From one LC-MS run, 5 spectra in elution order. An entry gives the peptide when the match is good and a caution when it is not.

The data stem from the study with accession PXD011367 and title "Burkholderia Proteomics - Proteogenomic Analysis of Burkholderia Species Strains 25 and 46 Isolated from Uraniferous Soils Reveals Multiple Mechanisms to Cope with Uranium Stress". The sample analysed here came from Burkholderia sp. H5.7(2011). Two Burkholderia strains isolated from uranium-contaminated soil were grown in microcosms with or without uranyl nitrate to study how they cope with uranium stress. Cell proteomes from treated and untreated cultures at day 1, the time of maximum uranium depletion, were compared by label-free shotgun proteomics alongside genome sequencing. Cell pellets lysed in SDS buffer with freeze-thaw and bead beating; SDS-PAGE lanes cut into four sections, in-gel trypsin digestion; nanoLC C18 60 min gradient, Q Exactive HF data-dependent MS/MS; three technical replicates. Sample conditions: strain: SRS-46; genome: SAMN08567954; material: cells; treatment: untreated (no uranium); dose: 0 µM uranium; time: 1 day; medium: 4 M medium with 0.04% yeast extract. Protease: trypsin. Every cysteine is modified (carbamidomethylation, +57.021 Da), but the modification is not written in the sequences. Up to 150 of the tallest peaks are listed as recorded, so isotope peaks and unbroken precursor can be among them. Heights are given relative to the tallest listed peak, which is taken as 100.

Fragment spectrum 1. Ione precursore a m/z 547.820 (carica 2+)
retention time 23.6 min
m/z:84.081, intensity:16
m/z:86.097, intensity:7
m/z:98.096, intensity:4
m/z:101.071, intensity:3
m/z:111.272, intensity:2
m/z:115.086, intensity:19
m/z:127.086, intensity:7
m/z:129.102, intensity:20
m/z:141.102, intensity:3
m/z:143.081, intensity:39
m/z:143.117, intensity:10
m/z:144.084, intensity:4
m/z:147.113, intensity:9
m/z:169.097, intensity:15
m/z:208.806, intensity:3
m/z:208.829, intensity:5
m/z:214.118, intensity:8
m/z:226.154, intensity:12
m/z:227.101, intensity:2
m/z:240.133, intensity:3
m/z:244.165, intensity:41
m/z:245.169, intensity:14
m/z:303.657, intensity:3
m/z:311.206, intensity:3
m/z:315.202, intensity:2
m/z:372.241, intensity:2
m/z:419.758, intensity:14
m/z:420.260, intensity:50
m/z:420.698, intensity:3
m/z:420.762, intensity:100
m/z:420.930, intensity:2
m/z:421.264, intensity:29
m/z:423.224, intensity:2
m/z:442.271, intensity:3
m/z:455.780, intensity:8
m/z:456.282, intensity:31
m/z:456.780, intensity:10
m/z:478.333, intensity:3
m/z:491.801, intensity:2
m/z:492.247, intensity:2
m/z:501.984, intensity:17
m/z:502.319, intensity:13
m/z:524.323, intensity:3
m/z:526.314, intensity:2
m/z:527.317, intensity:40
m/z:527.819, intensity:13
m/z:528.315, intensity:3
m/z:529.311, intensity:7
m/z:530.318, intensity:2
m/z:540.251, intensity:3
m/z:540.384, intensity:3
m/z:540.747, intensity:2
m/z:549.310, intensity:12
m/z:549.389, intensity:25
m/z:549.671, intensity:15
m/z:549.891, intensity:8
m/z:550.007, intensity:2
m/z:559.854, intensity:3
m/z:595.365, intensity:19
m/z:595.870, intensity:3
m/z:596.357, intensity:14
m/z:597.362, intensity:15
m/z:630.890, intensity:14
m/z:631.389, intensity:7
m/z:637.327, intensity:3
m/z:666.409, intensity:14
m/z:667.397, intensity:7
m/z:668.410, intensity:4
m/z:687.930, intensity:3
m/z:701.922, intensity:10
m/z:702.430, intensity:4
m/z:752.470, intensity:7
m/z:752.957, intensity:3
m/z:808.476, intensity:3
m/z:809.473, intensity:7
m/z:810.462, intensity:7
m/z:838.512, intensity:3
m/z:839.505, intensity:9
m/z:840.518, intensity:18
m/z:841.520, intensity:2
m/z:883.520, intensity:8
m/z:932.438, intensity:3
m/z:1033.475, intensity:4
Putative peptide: no peptide assigned

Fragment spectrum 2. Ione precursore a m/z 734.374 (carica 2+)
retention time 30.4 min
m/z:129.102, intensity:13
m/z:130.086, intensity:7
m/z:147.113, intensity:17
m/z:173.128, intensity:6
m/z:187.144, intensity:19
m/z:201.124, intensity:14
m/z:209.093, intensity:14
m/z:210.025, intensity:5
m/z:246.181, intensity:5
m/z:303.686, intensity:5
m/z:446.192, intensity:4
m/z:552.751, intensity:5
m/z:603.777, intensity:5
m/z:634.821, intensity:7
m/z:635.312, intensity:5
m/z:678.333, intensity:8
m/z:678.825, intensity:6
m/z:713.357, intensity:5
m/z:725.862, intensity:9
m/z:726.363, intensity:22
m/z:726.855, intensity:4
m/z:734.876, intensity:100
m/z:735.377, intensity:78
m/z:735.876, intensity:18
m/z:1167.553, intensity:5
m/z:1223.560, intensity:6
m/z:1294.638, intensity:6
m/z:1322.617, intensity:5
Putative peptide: no peptide assigned

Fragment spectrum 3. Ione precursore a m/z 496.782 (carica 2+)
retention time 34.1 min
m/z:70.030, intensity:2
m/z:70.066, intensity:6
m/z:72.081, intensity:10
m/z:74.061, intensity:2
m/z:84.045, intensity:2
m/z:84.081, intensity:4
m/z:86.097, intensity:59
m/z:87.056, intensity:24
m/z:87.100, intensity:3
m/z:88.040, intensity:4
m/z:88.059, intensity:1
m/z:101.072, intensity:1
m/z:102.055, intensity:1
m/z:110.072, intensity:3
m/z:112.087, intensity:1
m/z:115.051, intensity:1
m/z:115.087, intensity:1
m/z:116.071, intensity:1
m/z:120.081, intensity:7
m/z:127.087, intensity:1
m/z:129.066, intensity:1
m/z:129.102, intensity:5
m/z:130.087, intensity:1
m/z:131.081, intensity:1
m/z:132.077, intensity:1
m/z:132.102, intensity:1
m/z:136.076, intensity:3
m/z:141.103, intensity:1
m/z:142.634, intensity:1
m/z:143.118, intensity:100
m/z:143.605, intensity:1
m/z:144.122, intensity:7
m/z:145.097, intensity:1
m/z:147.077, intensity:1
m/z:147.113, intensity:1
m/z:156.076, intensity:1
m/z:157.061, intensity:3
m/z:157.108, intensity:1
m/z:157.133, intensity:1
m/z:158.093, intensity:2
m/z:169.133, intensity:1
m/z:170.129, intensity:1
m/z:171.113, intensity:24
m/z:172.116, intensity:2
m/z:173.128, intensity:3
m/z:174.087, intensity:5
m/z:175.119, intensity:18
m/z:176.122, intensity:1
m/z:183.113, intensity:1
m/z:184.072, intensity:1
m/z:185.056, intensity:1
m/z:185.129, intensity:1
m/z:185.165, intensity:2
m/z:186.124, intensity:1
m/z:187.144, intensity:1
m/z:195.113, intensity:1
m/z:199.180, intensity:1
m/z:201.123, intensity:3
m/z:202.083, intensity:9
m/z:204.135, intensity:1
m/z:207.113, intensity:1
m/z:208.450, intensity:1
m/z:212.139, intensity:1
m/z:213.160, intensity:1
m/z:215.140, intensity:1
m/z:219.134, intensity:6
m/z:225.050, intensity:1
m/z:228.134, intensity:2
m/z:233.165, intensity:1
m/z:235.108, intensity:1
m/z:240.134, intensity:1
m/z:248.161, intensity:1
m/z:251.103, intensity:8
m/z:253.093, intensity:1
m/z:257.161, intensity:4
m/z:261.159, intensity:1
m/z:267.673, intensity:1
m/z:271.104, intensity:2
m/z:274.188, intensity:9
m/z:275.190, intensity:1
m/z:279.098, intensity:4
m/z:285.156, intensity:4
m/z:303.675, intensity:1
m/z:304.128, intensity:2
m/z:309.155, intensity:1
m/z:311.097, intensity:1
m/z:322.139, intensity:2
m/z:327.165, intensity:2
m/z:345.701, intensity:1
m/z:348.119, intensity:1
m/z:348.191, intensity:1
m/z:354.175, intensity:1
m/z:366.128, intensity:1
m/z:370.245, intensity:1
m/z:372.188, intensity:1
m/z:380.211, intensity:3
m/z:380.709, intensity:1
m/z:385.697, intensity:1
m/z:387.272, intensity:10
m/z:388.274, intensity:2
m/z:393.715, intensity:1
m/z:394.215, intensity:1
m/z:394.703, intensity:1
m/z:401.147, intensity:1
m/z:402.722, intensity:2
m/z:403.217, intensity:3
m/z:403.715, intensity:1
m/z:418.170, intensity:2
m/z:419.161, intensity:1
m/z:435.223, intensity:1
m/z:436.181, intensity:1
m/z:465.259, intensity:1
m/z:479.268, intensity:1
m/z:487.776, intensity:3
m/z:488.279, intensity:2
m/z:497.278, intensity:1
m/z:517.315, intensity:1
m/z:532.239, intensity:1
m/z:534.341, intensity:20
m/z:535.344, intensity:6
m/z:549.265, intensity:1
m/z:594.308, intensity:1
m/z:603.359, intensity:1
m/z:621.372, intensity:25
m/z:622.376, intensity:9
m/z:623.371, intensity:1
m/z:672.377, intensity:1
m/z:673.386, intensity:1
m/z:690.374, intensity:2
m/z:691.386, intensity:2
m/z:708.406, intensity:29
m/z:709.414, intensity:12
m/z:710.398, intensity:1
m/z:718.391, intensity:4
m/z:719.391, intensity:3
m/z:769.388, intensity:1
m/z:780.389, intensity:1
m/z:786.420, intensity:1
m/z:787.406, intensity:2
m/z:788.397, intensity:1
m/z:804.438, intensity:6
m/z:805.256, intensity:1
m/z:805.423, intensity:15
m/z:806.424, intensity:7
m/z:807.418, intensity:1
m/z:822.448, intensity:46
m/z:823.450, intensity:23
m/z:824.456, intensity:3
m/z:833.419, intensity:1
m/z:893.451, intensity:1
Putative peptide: none found

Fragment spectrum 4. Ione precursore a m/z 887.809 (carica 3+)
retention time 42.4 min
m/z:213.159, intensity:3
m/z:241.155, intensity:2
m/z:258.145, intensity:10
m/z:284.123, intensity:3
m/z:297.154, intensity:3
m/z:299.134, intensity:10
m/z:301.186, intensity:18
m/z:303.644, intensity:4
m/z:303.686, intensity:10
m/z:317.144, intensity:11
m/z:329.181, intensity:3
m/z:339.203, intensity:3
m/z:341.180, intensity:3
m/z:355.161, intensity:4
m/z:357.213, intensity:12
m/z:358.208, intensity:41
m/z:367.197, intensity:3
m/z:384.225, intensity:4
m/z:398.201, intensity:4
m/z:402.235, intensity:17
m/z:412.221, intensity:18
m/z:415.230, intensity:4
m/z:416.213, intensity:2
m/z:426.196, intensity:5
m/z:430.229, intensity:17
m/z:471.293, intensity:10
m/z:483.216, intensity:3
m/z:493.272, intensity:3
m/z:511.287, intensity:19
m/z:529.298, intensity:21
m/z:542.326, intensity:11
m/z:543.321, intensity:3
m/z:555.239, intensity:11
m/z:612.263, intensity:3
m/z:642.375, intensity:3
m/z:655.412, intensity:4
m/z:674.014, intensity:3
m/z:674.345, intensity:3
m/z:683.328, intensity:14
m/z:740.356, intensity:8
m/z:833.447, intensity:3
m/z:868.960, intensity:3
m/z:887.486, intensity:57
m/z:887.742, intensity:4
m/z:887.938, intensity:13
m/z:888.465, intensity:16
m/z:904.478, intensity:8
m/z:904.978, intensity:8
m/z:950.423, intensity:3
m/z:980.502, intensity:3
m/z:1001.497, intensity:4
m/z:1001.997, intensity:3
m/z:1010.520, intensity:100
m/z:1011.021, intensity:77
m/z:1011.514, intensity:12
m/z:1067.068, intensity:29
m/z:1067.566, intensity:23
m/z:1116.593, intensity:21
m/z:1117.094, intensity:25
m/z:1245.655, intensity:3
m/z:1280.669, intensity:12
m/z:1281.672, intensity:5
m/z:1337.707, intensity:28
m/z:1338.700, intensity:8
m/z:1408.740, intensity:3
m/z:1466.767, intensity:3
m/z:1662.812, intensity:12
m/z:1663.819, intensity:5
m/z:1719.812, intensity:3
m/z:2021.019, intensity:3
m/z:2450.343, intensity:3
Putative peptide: unknown

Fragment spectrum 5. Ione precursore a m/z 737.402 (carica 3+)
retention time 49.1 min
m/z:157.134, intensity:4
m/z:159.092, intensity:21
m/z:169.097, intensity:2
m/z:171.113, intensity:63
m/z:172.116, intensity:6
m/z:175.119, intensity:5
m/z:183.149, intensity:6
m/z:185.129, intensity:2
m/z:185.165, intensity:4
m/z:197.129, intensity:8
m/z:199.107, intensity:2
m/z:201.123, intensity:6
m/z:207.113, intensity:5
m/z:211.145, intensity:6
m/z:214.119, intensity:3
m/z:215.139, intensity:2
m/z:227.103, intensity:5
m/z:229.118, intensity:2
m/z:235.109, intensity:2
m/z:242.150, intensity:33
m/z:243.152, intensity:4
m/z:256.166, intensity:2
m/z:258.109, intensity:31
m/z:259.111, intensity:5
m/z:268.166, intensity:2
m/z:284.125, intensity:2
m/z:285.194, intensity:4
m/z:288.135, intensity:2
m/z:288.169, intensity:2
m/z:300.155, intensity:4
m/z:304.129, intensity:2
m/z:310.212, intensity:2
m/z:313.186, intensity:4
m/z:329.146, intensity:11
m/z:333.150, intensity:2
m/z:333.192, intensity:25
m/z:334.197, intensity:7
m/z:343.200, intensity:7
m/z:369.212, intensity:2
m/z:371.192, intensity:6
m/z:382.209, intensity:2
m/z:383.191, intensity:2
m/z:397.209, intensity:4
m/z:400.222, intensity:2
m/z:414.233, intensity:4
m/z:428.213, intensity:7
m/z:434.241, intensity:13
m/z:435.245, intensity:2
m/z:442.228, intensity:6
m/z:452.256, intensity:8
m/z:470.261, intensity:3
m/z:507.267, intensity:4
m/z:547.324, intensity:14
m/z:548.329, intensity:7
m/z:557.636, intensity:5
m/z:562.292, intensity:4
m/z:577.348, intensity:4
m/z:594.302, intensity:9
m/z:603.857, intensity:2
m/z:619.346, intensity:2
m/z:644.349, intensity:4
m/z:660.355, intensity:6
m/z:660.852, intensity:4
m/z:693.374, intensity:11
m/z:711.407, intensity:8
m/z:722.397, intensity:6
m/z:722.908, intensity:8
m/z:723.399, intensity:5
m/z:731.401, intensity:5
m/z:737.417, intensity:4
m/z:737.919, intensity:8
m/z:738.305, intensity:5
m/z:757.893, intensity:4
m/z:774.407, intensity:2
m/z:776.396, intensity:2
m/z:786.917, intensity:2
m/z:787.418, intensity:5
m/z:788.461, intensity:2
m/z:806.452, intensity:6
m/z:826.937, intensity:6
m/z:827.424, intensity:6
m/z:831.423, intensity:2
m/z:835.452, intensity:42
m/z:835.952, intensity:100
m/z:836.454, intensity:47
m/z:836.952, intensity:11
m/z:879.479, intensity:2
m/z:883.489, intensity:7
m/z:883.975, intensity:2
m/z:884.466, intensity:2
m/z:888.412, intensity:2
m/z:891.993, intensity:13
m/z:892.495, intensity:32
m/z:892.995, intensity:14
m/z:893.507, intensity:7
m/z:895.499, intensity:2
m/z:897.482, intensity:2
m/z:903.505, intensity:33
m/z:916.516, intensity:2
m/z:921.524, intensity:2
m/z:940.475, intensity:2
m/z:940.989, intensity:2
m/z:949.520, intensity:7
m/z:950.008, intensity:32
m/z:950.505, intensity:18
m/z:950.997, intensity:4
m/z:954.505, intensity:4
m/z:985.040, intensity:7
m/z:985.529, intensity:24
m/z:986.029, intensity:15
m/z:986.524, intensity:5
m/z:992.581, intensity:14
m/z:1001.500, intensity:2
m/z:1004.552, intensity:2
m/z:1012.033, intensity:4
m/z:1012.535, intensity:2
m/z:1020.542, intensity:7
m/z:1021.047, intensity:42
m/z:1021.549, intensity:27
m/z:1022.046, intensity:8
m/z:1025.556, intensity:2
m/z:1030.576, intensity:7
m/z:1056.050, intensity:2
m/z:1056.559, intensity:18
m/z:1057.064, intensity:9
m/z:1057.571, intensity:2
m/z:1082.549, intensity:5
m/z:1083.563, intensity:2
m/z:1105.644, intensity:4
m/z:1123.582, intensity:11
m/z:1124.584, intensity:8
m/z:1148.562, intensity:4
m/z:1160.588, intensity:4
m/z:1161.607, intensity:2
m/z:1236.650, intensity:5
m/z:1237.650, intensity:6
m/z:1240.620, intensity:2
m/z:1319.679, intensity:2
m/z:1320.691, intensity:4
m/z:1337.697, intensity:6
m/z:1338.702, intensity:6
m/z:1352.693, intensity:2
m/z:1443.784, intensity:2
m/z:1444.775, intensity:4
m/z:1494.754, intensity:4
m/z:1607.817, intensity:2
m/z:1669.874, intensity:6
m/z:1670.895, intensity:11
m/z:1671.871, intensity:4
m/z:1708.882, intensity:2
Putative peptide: unidentified